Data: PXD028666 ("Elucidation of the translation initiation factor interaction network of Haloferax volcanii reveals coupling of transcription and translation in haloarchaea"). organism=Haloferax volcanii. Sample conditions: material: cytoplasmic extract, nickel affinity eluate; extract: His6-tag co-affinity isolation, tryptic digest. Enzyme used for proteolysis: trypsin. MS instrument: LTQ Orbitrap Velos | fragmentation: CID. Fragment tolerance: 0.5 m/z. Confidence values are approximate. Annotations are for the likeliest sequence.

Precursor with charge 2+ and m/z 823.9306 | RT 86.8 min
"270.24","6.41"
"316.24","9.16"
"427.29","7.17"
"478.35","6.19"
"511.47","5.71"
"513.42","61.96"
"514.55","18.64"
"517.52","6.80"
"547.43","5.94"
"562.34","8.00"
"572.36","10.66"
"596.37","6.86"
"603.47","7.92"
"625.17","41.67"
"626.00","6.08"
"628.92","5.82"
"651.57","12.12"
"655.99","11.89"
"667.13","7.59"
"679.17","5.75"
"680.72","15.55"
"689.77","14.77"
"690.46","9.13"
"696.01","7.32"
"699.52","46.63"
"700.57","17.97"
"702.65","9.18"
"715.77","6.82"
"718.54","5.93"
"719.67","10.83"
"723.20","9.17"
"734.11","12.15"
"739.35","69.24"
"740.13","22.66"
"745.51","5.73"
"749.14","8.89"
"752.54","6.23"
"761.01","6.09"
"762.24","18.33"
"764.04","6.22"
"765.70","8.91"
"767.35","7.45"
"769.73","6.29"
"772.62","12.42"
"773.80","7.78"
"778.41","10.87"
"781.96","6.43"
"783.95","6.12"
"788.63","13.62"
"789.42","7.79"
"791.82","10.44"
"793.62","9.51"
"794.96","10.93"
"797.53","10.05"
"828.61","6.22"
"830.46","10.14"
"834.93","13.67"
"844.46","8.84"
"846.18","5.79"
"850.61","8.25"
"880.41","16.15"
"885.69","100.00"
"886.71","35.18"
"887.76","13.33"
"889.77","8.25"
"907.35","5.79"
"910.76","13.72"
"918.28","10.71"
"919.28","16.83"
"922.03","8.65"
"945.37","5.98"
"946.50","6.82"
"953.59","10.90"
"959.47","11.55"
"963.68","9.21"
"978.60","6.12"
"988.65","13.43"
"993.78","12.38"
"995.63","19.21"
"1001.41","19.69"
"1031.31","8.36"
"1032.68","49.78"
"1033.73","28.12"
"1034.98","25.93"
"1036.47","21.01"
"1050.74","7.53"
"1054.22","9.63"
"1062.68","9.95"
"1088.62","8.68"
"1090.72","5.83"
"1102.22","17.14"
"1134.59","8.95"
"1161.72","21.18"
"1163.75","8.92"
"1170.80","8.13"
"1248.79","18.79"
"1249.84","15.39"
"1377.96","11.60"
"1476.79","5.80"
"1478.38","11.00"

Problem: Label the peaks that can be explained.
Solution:
270.24: b3
513.42: y4
514.55: y4 isotope
625.17: y10 2+
699.52: y5
700.57: y5 isotope
739.35: y12 2+
788.63: y13 2+
828.61: y6
885.69: y7
886.71: y7 isotope
1032.68: y8
1033.73: y8 isotope
1134.59: b10
1161.72: y9
1248.79: y10
1249.84: y10 isotope
1476.79: y12

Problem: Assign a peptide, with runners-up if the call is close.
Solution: AVVESEFGEWPLKR 99%

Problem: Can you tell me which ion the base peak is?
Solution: m/z 885.69 is y7: the last 7 residues (GEWPLKR), charge 1+.

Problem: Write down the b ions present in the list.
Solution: b3 and b10.

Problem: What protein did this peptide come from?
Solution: Anthranilate phosphoribosyltransferase (JK351_08275, A0A8T5CB29), residues 2 to 15 (other genes whose proteins hold it: 3).